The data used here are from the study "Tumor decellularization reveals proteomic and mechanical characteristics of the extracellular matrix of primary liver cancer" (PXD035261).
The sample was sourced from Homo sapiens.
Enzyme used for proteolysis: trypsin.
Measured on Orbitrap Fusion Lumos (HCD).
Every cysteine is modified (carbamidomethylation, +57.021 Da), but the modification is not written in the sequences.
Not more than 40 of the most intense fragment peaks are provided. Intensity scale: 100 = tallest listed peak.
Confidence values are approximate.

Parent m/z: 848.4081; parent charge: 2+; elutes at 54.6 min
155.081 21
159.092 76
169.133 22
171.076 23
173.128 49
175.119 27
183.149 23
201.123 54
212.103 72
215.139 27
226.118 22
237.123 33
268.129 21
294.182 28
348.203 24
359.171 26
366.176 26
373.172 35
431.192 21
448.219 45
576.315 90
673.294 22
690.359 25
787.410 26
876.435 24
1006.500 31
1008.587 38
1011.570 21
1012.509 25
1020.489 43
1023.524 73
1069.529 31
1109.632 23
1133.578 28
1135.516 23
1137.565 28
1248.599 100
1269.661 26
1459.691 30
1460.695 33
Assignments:
y2 +FA: 237.123
y4 +PN: 448.219
y9: 1023.524
y10 +N: 1137.565
b2 +LS: 201.123
b4 +GD: 373.172
b6 +WN: 673.294
b9 +PLH: 1020.489
b10 +I: 1133.578
b11 +D: 1248.599
b13 +PN: 1459.691
y4-NH3: 431.192
y9-NH3: 1006.500
a2: 173.128
internal NP: 212.103
internal PLH: 348.203
internal PNF: 359.171
internal HID: 366.176
internal PLHID: 576.315
Imm-W: 159.092
b13 13C: 1460.695
Best match: LSGDWNPLHIDPNFA (prob. 99%)
Cleavages seen: 8 of 14 | From protein: Peroxisomal multifunctional enzyme type 2 (HSD17B4, P51659) | Observed mass: 1694.802 Da